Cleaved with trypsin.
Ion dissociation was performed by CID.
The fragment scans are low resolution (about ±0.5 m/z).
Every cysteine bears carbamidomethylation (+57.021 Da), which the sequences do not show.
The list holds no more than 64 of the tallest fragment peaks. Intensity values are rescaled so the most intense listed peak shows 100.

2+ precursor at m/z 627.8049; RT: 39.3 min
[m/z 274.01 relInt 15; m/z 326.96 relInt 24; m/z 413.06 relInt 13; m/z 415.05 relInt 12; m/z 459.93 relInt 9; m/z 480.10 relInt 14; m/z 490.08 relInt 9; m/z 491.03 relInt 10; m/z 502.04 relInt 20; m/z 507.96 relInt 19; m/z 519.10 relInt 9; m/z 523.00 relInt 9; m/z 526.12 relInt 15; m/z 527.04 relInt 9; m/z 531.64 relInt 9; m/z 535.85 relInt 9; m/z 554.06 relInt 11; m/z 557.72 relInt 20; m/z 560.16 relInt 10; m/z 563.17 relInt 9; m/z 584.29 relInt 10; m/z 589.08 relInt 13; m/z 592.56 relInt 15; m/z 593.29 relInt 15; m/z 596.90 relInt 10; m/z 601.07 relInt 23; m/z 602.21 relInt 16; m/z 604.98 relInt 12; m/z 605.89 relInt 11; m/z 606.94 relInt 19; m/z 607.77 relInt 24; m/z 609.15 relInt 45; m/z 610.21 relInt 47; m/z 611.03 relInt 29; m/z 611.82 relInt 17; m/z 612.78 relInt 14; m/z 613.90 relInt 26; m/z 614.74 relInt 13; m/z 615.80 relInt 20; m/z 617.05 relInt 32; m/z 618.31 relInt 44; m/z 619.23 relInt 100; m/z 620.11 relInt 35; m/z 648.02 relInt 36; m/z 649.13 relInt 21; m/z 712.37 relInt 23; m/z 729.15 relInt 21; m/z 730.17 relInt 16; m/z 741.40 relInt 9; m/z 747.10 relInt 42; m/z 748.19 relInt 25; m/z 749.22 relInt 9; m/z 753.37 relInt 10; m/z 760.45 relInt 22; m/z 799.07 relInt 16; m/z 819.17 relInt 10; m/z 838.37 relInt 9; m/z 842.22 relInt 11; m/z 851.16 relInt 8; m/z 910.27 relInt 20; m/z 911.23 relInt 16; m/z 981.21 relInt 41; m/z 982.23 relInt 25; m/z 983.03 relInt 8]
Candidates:
  WSAYVEDGTVK - 0.98
PTMs: none
Error: +1.9 ppm
Cleavages seen: 6 of 10
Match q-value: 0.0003
Order not shown by the fragments: W1-S2, G8-K11
Fragment matches:
[m/z 274.01 relInt 15 label b2; m/z 326.96 relInt 24 label b3-H2O; m/z 413.06 relInt 13 label n/a; m/z 415.05 relInt 12 label n/a; m/z 459.93 relInt 9 label n/a; m/z 480.10 relInt 14 label n/a; m/z 490.08 relInt 9 label b4-H2O; m/z 491.03 relInt 10 label n/a; m/z 502.04 relInt 20 label n/a; m/z 507.96 relInt 19 label b4; m/z 519.10 relInt 9 label y5; m/z 523.00 relInt 9 label n/a; m/z 526.12 relInt 15 label n/a; m/z 527.04 relInt 9 label n/a; m/z 531.64 relInt 9 label n/a; m/z 535.85 relInt 9 label n/a; m/z 554.06 relInt 11 label n/a; m/z 557.72 relInt 20 label n/a; m/z 560.16 relInt 10 label n/a; m/z 563.17 relInt 9 label n/a; m/z 584.29 relInt 10 label n/a; m/z 589.08 relInt 13 label b5-H2O; m/z 592.56 relInt 15 label n/a; m/z 593.29 relInt 15 label n/a; m/z 596.90 relInt 10 label n/a; m/z 601.07 relInt 23 label n/a; m/z 602.21 relInt 16 label n/a; m/z 604.98 relInt 12 label n/a; m/z 605.89 relInt 11 label n/a; m/z 606.94 relInt 19 label b5; m/z 607.77 relInt 24 label n/a; m/z 609.15 relInt 45 label n/a; m/z 610.21 relInt 47 label n/a; m/z 611.03 relInt 29 label n/a; m/z 611.82 relInt 17 label n/a; m/z 612.78 relInt 14 label n/a; m/z 613.90 relInt 26 label n/a; m/z 614.74 relInt 13 label n/a; m/z 615.80 relInt 20 label n/a; m/z 617.05 relInt 32 label n/a; m/z 618.31 relInt 44 label prec-H2O++; m/z 619.23 relInt 100 label n/a; m/z 620.11 relInt 35 label n/a; m/z 648.02 relInt 36 label y6; m/z 649.13 relInt 21 label n/a; m/z 712.37 relInt 23 label n/a; m/z 729.15 relInt 21 label n/a; m/z 730.17 relInt 16 label n/a; m/z 741.40 relInt 9 label n/a; m/z 747.10 relInt 42 label y7; m/z 748.19 relInt 25 label y7 iso1; m/z 749.22 relInt 9 label n/a; m/z 753.37 relInt 10 label n/a; m/z 760.45 relInt 22 label n/a; m/z 799.07 relInt 16 label n/a; m/z 819.17 relInt 10 label n/a; m/z 838.37 relInt 9 label n/a; m/z 842.22 relInt 11 label n/a; m/z 851.16 relInt 8 label b7; m/z 910.27 relInt 20 label y8; m/z 911.23 relInt 16 label n/a; m/z 981.21 relInt 41 label y9; m/z 982.23 relInt 25 label y9 iso1; m/z 983.03 relInt 8 label n/a]